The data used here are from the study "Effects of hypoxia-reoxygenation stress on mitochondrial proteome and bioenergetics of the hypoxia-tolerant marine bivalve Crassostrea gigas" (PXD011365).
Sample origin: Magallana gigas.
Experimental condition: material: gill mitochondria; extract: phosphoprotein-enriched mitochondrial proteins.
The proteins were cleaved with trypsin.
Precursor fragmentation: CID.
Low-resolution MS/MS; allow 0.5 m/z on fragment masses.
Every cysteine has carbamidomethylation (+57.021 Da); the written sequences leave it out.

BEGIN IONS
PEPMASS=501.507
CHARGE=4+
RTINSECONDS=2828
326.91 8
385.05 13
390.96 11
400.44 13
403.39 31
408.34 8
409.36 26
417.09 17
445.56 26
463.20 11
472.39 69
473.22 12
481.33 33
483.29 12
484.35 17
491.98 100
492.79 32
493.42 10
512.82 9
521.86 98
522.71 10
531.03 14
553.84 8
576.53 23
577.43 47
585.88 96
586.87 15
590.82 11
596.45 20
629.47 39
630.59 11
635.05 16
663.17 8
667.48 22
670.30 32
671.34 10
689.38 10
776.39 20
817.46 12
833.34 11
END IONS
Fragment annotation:
* 472.39 = y8^2+
* 521.86 = y9^2+ +V
* 585.88 = y10^2+ +Q
* 667.48 = y11^2+ +Y
* 445.56 = y11^3+
* 553.84 = y14^3+ +PDL
* 596.45 = y15^3+ +K
* 670.30 = b6
* 833.34 = b7 +Y
* 481.33 = b8^2+ +Q
* 531.03 = b9^2+ +V
* 408.34 = b7-H2O^2+
* 671.34 = b6 iso1
Assignment: TDKPDLYQVSISDEHKK
P(correct): 99%
PTMs: none; Theoretical neutral mass: 2002.0007 Da; Share of listed intensity explained: 45%; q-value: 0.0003; Species: Magallana gigas; Precursor neutral mass: 2001.999 Da; Residues whose order the peaks leave open: T1-D2, P4-L6, S10-K17